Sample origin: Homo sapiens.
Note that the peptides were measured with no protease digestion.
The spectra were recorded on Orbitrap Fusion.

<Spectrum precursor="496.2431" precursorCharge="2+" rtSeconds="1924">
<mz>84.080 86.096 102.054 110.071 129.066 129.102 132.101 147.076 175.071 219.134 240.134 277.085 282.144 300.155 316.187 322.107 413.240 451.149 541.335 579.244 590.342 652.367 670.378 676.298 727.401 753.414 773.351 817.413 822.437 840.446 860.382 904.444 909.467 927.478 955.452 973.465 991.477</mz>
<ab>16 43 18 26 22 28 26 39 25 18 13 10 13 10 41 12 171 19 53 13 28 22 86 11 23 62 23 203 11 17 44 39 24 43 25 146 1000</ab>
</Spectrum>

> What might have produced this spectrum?
SSM[Oxidation]EKPPSL (confidence 99%)

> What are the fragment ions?
  84.080 imm K-17
  86.096 imm L/I
  102.054 imm E
  132.101 y1
  147.076 a2
  175.071 b2
  219.134 y2
  282.144 int PPS
  316.187 y3
  322.107 b3
  413.240 y4
  451.149 b4
  541.335 y5
  579.244 b5
  652.367 y6-18
  670.378 y6
  676.298 b6
  753.414 y7-64
  773.351 b7
  817.413 y7
  840.446 y8-64
  860.382 b8
  904.444 y8
  991.477 p

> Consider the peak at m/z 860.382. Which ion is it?
The peak at m/z 860.382 is the ion b8, which here means the first 8 residues (SSMEKPPS), charge 1+.

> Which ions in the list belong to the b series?
b2, b3, b4, b5, b6, b7 and b8.